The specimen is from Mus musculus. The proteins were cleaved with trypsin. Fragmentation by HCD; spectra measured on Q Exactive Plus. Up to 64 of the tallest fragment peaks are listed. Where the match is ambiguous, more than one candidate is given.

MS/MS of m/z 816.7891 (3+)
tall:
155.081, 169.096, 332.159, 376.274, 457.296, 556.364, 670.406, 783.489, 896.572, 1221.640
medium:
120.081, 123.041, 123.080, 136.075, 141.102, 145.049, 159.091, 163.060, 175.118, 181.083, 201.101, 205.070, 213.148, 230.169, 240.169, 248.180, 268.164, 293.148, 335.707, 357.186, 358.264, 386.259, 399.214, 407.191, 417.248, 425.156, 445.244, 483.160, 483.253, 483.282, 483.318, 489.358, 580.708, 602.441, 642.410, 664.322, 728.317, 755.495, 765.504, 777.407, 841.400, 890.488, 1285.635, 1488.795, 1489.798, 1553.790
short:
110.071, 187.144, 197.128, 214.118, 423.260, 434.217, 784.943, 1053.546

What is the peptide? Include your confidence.
(+229.16)-GVAVNLIPGLPAYILFM(+15.99)C(+57.02)VR
Probability correct: 99%

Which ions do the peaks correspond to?
b5: 670.406
b6: 783.489
b4: 556.364
b3: 457.296
b7: 896.572
y10-CH4SO: 1221.640
int PAY: 332.159
y13-CH4SO isotope: 1489.798
whole tag: 230.169
y13-CH4SO: 1488.795
immonium Y: 136.075
int IPG: 268.164
a6: 755.495
immonium F: 120.081
b2: 386.259
y6-CH4SO: 777.407
y1: 175.118
y6: 841.400
y5-CH4SO: 664.322
y5: 728.317
y7-CH4SO: 890.488
y10: 1285.635
int LPAY: 445.244
a5: 642.410
a2: 358.264
y8-CH4SO: 1053.546
y3: 434.217

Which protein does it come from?
Unconventional myosin-Va (Myo5a, Q99104), residues 1497 to 1516.

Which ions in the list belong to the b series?
b2, b3, b4, b5, b6 and b7.

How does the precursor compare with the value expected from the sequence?
The deviation from the calculated m/z of 816.7951 is -7.4 ppm.